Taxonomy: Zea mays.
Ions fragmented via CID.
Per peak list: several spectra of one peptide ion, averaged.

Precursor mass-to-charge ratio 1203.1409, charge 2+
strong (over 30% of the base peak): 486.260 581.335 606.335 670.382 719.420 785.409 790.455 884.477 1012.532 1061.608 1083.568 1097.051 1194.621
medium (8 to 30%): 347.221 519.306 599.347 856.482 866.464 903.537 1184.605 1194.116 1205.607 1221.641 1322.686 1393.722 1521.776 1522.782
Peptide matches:
1) VIWSLADVQATC[Carbamidomethyl]GTLALSTATVK (prob. 99%)
Modified residues: carbamidomethylation on C12; Elemental formula: C106H177N27O34S; Calculated monoisotopic mass: 2404.2672 Da; Share of listed intensity explained: 97%; Bonds covered: 16 of 22
Assigned peaks: 347.22 is y3, 519.31 is y5, 606.34 is y6, 719.42 is y7, 790.46 is y8, 903.54 is y9, 1061.61 is y11, 1221.64 is y12, 1322.69 is y13, 1393.72 is y14, 1521.78 is y15, 1097.05 is y21^2, 486.26 is b4, 599.35 is b5, 670.38 is b6, 785.41 is b7, 884.48 is b8, 1012.53 is b9, 1083.57 is b10, 1184.61 is b11, 581.34 is b5-H2O, 866.46 is b8-H2O, 856.48 is a8, 1194.12 is p-H2O^2, 1194.62 is p-NH3^2, 1522.78 is y15 M+1